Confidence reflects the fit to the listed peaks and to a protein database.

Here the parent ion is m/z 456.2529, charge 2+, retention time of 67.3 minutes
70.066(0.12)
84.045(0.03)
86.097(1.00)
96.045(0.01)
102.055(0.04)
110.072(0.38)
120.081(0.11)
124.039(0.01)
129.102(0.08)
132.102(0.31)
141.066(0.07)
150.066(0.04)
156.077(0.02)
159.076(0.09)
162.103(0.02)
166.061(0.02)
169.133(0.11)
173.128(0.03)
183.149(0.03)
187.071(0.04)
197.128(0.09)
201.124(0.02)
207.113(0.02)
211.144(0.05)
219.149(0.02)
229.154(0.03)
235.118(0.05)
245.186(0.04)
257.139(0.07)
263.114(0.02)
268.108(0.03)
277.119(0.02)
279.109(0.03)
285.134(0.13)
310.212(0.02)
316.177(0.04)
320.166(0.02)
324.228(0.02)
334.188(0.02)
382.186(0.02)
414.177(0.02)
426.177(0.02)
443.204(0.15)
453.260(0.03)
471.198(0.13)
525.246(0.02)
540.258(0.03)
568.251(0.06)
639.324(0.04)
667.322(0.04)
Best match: GEFHPVLL
Confidence: 95%
Modified residues: none
Calculated mass: 910.4913 Da
Precursor error: -0.0 ppm
Share of listed intensity explained: 82%
Backbone bonds with an ion: 5 of 7
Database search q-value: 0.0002
From protein: Ribosome-associated complex subunit SSZ1 (SSZ1, P38788)
Location: 419-426
Species: Saccharomyces cerevisiae
Measured neutral mass: 910.491 Da
Cleavage: one end was not made by the enzyme
Peak annotations: 132.10 is y1, 245.19 is y2, 187.07 is b2, 471.20 is b4, 568.25 is b5, 667.32 is b6, 159.08 is a2, 443.20 is a4, 540.26 is a5, 639.32 is a6, 169.13 is int. PV-CO, 197.13 is int. PV, 235.12 is int. HP, 257.14 is int. FH-CO, 277.12 is int. EF, 285.13 is int. FH, 310.21 is int. PVL, 334.19 is int. HPV, 382.19 is int. FHP, 414.18 is int. EFH, 70.07 is imm. P, 84.05 is imm. E-H2O, 86.10 is imm. L/I, 102.06 is imm. E, 110.07 is imm. H, 120.08 is imm. F

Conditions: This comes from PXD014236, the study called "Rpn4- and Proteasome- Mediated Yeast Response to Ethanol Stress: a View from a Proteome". Organism: Saccharomyces cerevisiae. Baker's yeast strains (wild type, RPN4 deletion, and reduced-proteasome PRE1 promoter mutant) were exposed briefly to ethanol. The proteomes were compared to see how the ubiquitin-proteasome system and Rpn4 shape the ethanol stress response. Protease: trypsin. The data come from Q Exactive HF.